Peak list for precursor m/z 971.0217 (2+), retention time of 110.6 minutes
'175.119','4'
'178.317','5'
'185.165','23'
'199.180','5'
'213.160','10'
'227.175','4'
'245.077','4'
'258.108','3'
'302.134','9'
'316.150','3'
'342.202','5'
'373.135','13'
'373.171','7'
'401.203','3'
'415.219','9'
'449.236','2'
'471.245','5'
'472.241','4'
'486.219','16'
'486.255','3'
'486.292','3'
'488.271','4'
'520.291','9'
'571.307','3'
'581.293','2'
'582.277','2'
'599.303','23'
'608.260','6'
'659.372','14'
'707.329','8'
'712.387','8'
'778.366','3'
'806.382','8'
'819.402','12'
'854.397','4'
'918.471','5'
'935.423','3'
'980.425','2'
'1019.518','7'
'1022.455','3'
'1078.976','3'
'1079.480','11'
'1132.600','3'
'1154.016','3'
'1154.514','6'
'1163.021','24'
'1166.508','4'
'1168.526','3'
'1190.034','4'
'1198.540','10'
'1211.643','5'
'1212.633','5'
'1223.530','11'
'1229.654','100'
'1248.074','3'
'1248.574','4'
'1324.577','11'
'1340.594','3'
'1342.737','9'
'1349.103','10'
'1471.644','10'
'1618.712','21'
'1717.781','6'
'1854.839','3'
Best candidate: IIDEQIPLTVC[Carbamidomethyl]PLSNTK
How sure: 75%
Not ruled out: LIDEQIPLTVC[Carbamidomethyl]PLSNTK (confidence 25%)
Observed mass: 1940.029 Da
Fragment assignments for the leading candidate:
449.236,y4
659.372,y6
819.402,y7
918.471,y8
1019.518,y9
1132.600,y10
1229.654,y11
1342.737,y12
227.175,b2
342.202,b3
471.245,b4
599.303,b5
712.387,b6
1211.643,y11-H2O
1212.633,y11-NH3
581.293,b5-H2O
582.277,b5-NH3
199.180,a2
571.307,a5
245.077,DE internal
258.108,EQ internal
373.135,DEQ internal
486.219,IDEQ internal
Probably mixed in: VISDVAPAGMNHVFFTGSGSEGNDTMLR [z=3] - y1 175.119, b2 213.160, b4 415.219, y4 520.291, y7 806.382, y8 935.423, y9 1022.455, y10 1079.480, y11 1166.508, y12 1223.530, y13 1324.577, y14 1471.644, y15 1618.712, y16 1717.781, y17 1854.839

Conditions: Experimental condition: organism: Homo sapiens; method: Orbitrap Fusion Lumos, trypsin digest, EThcD. Digest: trypsin. Dissociation method: HCD.